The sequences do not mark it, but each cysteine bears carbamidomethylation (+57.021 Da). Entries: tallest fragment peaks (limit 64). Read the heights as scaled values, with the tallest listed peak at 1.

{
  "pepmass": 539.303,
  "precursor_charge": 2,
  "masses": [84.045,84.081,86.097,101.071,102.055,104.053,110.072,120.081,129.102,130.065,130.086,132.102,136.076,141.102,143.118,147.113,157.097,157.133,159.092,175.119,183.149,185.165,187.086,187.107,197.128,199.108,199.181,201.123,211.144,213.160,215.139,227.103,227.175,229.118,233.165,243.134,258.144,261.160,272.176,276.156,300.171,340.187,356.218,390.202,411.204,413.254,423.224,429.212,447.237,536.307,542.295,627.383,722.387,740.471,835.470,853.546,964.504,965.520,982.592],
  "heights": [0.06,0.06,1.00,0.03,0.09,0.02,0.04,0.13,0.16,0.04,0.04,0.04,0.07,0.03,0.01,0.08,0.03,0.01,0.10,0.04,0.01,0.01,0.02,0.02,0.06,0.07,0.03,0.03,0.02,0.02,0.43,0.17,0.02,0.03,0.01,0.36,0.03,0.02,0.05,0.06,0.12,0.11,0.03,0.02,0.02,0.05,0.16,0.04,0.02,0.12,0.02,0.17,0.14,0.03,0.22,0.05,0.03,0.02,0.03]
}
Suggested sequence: LELWLFEK
ID confidence: 99%
Chemical formula: C54H80N10O13
Share of listed intensity explained: 74%
Bonds covered: 6 of 7
Source protein: cAMP-dependent protein kinase regulatory subunit (NEMVEDRAFT_v1g234931, A7S513)
Observed mass: 1076.591 Da
Peptide ends: one end was not made by the enzyme
Residues whose order the peaks leave open: L1-E2
Annotation:
  84.045 imm E-H2O
  84.081 imm K-NH3
  86.097 imm L/I
  102.055 imm E
  120.081 imm F
  129.102 y1-H2O+
  130.086 y1-NH3+
  147.113 y1+
  159.092 imm W
  215.139 a2+
  233.165 int. LF-CO
  243.134 b2+
  258.144 y2-H2O+
  261.160 int. LF
  272.176 int. LW-CO
  276.156 y2+
  300.171 int. LW
  356.218 b3+
  390.202 int. LFE
  411.204 int. ELW-H2O
  413.254 int. LWL
  423.224 y3+
  429.212 int. ELW
  447.237 int. WLF
  536.307 y4+
  542.295 b4+
  722.387 y5+
  835.470 y6+

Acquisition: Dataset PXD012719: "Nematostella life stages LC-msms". The sample is from Nematostella vectensis. Enzyme used for proteolysis: trypsin. The instrument used was Q Exactive. Fragment peaks have been charge-reduced to 1+ wherever their charge could be determined.